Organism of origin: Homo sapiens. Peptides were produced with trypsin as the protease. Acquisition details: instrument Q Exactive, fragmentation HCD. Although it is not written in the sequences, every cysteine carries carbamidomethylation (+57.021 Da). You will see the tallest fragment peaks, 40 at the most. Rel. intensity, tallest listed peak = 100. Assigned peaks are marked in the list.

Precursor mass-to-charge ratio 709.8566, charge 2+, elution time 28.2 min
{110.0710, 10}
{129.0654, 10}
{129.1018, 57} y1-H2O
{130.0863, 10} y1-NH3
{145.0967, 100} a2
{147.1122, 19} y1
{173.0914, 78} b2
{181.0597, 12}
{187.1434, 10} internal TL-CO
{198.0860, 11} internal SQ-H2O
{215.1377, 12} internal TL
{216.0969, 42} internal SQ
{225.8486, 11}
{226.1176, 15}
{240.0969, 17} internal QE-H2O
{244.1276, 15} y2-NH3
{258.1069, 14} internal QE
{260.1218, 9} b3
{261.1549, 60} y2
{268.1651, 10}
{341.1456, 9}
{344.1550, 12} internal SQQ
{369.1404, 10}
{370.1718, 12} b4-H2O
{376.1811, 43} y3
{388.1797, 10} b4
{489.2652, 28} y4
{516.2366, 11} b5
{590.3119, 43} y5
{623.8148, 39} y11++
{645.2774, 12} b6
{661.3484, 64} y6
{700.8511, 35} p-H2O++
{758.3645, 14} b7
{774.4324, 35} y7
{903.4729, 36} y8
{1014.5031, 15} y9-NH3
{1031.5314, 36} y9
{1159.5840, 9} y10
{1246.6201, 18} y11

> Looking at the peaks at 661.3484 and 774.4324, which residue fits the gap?
Peak-to-peak difference 113.0840; matches leucine or isoleucine (L/I), residue mass 113.0841.

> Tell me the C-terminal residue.
That is lysine (K).

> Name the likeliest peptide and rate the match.
TASQQEIATLDNK, 99%

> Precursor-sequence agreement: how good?
The calculated m/z is 709.8597, so the error is -4.4 ppm.